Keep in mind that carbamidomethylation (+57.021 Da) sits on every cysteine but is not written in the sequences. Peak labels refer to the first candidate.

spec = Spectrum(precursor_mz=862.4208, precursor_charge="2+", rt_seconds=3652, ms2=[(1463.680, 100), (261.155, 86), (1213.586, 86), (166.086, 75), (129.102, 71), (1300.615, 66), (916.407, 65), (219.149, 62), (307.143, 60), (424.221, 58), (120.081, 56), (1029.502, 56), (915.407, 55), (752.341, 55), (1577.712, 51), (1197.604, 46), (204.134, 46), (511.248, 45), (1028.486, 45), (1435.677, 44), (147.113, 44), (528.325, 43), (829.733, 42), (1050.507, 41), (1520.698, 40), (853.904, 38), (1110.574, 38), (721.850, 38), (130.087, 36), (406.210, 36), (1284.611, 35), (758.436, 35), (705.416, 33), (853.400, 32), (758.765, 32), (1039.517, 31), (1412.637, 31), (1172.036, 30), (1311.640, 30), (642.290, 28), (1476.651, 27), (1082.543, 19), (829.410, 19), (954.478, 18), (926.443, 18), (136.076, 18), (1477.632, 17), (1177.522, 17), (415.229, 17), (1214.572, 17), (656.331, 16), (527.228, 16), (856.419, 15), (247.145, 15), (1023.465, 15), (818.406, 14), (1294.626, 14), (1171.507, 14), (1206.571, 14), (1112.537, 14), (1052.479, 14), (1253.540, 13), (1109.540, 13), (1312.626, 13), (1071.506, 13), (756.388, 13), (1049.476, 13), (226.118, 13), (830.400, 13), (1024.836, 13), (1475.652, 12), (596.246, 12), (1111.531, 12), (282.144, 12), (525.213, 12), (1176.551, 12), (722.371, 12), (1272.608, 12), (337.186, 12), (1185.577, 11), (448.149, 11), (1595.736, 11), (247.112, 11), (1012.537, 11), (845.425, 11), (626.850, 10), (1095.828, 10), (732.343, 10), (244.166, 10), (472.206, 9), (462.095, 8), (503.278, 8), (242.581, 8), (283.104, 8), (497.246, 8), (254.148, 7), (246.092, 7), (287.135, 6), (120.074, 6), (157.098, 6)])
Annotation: y1-H2O 129.102, y1-NH3 130.087, immonium Y 136.076, y1 147.113, y2 204.134, int(MN) 246.092, a3 254.148, y3 261.155, b3 282.144, y4-H2O 406.210, y4 424.221, y5 511.248, b5 527.228, b6-H2O 596.246, y6 642.290, y12²⁺ 656.331, y13²⁺ 721.850, b13²⁺ 732.343, y7-H2O 752.341, precursor-H2O²⁺ 853.400, precursor-NH3²⁺ 853.904, y8 926.443, b9 954.478, y9 1039.517, b10 1082.543, y10 1110.574, y11 1197.604, b11 1213.586, y12-NH3 1294.626, b12 1300.615, y12 1311.640, a13 1435.677, b13 1463.680, b14 1520.698, b15 1577.712
Likeliest peptide: [Gln->pyro-Glu]-QAVMNSALRQMSYGGK
Est. probability: 0.99
Precursor mass error: +5.2 ppm | Explained intensity: 49% | Source protein: RNA-binding protein 7 (RBM7, Q9Y580) | Taxon: Homo sapiens | Neutral mass: 1722.827 Da | Order not fixed by the main ion series: Q1-V3

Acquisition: The biological source of the sample is Homo sapiens. The sample: strain: U2OS; treatment: untreated; time: 0 h; extract: His10-SUMO-2 conjugate purification (denaturing). Protease for the digest: trypsin. Precursors were fragmented using HCD.